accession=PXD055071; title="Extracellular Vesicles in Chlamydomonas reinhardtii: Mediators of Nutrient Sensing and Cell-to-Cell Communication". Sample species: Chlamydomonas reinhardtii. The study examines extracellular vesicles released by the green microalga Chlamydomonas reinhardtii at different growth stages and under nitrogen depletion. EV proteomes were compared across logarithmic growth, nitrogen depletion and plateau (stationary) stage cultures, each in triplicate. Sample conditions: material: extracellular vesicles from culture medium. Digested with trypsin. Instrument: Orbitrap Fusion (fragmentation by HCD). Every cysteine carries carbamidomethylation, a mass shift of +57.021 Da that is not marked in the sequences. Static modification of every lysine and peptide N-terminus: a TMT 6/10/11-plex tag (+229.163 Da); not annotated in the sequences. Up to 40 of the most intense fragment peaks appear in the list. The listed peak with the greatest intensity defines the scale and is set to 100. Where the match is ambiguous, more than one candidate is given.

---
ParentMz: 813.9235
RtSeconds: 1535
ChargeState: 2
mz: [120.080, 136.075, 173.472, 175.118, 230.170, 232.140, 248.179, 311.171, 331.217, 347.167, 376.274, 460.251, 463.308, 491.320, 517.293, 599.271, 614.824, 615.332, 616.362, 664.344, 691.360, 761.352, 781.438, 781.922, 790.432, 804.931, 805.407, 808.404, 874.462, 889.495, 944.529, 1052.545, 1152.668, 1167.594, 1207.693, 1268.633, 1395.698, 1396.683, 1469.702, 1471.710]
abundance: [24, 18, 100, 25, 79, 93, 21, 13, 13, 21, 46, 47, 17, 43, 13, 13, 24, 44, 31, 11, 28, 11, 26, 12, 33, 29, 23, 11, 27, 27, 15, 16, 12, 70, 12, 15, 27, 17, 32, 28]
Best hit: EGFQVVYDIN[+0.9840]GR, 99%
PTMs: deamidation on N10
Monoisotopic mass: 1625.8252 Da
Bond coverage: 8 of 11
Source protein: 38 kDa ribosome-associated protein (Rap38, Q6Y682)
Location: 134-145
Taxon: Chlamydomonas reinhardtii
Peak annotations: Imm-F (120.080); Imm-Y (136.075); y(1) (175.118); whole tag (230.170); y(2) (232.140); a(1) (331.217); y(3) (347.167); y(4) (460.251); b(4) (691.360); b(5) (790.432); precursor-NH3++ (805.407); b(6) (889.495); b(8) (1167.594); y(11) (1268.633); b(10) (1395.698)